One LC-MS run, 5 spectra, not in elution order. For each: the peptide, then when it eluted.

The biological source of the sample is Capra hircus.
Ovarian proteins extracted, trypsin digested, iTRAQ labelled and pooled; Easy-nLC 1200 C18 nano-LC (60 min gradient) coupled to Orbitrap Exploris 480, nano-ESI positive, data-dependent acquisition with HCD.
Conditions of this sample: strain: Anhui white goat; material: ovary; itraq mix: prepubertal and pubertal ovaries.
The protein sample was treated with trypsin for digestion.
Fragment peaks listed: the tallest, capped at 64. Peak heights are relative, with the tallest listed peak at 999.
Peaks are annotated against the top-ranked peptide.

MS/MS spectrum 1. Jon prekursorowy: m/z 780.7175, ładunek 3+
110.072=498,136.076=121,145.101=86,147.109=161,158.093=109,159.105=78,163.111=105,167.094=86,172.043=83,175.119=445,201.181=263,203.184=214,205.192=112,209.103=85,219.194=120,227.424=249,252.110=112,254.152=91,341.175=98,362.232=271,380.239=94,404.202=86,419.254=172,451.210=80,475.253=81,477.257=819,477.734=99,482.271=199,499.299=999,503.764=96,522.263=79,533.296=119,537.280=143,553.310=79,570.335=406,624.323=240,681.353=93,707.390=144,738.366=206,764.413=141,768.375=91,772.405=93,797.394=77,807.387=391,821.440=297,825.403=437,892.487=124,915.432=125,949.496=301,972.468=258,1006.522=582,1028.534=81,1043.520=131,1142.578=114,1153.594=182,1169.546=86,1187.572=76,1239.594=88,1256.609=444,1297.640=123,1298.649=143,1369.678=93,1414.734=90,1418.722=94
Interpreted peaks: y5 = 499.30, b2 = 477.26, y12 = 1006.52, Imm-H = 110.07, y1 = 175.12, b6 = 825.40, y6 = 570.34, b6-H2O = 807.39, y11 = 949.50, y9 = 821.44, b1 = 362.23, b7 = 972.47, b3 = 624.32, b5 = 738.37, y5-NH3 = 482.27, y13 = 1153.59, y7 = 707.39, y15 13C = 1298.65, y8 = 764.41, b8 = 1043.52, y10 = 892.49, y15 = 1297.64, int(GGH) = 252.11, y1-NH3 = 158.09, y12(2+) = 503.76, b4 = 681.35, int(PGV) = 254.15, b10-H2O = 1169.55, int(HA) = 209.10, y11(2+) = 475.25, y6-NH3 = 553.31, b10 = 1187.57
Sequences that fit:
* (+304.21)-GN(+0.98)FGGSFAGSFGGAGGHAPGVAR (high)
Recorded at 41.5 min

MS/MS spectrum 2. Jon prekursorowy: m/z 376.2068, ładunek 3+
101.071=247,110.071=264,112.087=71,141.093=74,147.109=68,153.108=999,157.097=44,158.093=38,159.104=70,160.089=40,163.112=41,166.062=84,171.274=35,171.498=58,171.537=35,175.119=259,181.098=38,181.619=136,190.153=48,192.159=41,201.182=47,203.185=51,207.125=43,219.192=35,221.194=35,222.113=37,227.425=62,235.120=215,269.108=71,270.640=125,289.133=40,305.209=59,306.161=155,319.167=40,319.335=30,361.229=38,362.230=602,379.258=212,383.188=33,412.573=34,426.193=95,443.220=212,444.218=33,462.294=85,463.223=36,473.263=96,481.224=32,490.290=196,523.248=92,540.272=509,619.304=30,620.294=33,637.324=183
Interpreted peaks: b1 = 362.23, y4 = 540.27, Imm-H = 110.07, y1 = 175.12, Imm-Q = 101.07, int(PH) = 235.12, y3 = 443.22, b2 = 490.29, y5 = 637.32, y2 = 306.16, y4(2+) = 270.64, b2-NH3 = 473.26, y3-NH3 = 426.19, y4-NH3 = 523.25, a2 = 462.29, Imm-R-NH3 = 112.09, int(HM) = 269.11, int(PH-CO) = 207.13, y2-NH3 = 289.13, y5(2+) = 319.17, y1-NH3 = 158.09, y3(2+) = 222.11, y6(2+) = 383.19, y5-NH3 = 620.29
Sequences that fit:
* (+304.21)-GQPPHMR (high)
Recorded at 18.1 min

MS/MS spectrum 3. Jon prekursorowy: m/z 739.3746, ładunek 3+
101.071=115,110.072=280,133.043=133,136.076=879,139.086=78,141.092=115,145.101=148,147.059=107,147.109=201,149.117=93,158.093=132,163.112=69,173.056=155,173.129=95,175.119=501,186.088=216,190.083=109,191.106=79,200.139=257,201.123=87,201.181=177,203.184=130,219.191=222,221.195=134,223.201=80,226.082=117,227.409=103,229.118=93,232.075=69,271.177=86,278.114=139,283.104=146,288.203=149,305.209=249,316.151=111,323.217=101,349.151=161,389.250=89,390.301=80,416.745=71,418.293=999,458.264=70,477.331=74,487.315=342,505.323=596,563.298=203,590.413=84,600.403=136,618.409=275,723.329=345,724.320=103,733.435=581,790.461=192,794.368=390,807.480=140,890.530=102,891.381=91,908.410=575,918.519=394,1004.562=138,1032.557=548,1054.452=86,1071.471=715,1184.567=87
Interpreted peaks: b1 = 418.29, Imm-Y = 136.08, y8 = 1071.47, b2 = 505.32, b4 = 733.44, y7 = 908.41, b7 = 1032.56, y1 = 175.12, b6 = 918.52, y6 = 794.37, y5 = 723.33, b2-H2O = 487.32, b3 = 618.41, int(GQ) = 186.09, y4 = 563.30, b5 = 790.46, int(YNA) = 349.15, int(DG) = 173.06, y2 = 288.20, int(YN) = 278.11, a7 = 1004.56, b3-H2O = 600.40, Imm-C(cam) = 133.04, y1-NH3 = 158.09, Imm-Q = 101.07, int(SLD) = 316.15, a6 = 890.53, int(SL-CO) = 173.13, int(LD) = 229.12, y7-NH3 = 891.38, y3 = 389.25, y9 = 1184.57, int(SL) = 201.12, y8-NH3 = 1054.45, y2-NH3 = 271.18, a3 = 590.41, a1 = 390.30, a2 = 477.33, int(AC(+57.02)) = 232.08
Sequences that fit:
* (+304.21)-LSLDGQNIYNAC(+57.02)C(+71.04)TLR (fairly high)
Recorded at 45.2 min

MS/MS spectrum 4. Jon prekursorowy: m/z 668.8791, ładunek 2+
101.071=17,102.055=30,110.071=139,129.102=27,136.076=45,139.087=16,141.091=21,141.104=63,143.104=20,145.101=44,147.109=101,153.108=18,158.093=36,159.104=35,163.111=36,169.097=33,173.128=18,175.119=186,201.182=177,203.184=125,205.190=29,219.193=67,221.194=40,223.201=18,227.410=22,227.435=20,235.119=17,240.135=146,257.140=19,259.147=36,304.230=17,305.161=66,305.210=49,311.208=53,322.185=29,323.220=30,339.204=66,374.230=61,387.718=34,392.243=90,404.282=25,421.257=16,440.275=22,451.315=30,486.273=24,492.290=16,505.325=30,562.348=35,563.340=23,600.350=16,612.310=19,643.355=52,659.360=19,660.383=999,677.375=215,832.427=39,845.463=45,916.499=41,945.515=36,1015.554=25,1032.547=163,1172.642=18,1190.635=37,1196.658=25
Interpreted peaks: y6 = 660.38, b4 = 677.38, y1 = 175.12, int(PAA) = 240.14, b1 = 392.24, int(PAAV) = 339.20, y2-NH3 = 305.16, y6-NH3 = 643.36, tag ion = 305.21, b6 = 845.46, b7 = 916.50, y8 = 832.43, y1-NH3 = 158.09, y9 = 945.52, b3 = 562.35, int(PA) = 169.10, b2 = 505.33, y2 = 322.19, b4-H2O = 659.36, y3 = 421.26, y4 = 492.29
Sequences that fit:
* (+304.21)-SLGDPAAVFR (high)
Recorded at 42.4 min

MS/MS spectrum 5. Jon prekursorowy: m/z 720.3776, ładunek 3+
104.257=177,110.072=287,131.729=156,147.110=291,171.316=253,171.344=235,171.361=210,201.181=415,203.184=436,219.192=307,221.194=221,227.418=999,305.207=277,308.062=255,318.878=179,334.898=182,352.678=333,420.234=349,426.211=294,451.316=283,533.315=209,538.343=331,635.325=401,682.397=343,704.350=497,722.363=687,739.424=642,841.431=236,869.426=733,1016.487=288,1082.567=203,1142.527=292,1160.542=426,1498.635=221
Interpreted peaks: b5 = 869.43, b4 = 722.36, y5 = 739.42, b4-H2O = 704.35, b8 = 1160.54, b3 = 635.33, b1 = 420.23, y4 = 682.40, y2 = 538.34, b8-H2O = 1142.53, b6 = 1016.49, y1 = 451.32, tag ion = 305.21, a5 = 841.43
Sequences that fit:
* (+304.21)-N(+0.98)SQSFFSGLFGGSSK(+304.21) (high)
Recorded at 53.6 min